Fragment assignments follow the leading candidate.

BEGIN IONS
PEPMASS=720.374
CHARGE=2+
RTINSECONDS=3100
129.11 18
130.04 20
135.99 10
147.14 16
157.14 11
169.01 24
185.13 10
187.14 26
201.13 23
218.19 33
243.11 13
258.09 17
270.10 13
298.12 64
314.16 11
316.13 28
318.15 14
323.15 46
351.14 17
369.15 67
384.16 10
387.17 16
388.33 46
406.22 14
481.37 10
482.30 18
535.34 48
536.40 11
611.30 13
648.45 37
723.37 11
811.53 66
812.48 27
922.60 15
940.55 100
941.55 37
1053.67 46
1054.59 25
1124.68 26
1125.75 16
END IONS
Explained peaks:
147.14,y1 +K
218.19,y2 +A
388.33,y4 +GI
535.34,y5 +F
648.45,y6 +L
811.53,y7 +Y
406.22,y7^2+
940.55,y8 +E
1053.67,y9 +L
1124.68,y10 +A
187.14,b2 +EG
316.13,b3 +E
387.17,b4 +A
129.11,y1-H2O
130.04,y1-NH3
201.13,y2-NH3
314.16,y3-NH3
922.60,y8-H2O
169.01,b2-H2O
298.12,b3-H2O
369.15,b4-H2O
482.30,b5-H2O
611.30,b6-H2O
135.99,imm Y
536.40,y5 M+1
812.48,y7 M+1
941.55,y8 M+1
1054.59,y9 M+1
1125.75,y10 M+1
Top candidate: EGEALEYLFGIAK (secure, 99%)
Elemental formula: C67H102N14O21; Theoretical neutral mass: 1438.7344 Da; Share of listed intensity explained: 84%; Backbone bonds with an ion: 10 of 12; Protein: UspA domain protein (Ccel_2423, B8I5L7); Order not shown by the fragments: E1-G2, G10-I11

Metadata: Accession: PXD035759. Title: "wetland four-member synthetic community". Conditions of this sample: organism: Ruminiclostridium cellulolyticum + Desulfovibrio vulgaris + Methanospirillum hungatei + Methanosaeta concilii; strain: H10 + Hildenborough + JF-1 + GP6; material: cells (quad-culture cell pellet); medium: modified VM medium with 10 g/L cellulose. Proteins were subjected to digestion with trypsin. Peptides were fragmented with HCD and the spectra were recorded on LTQ Orbitrap Elite. Fragment tolerance: 0.5 m/z.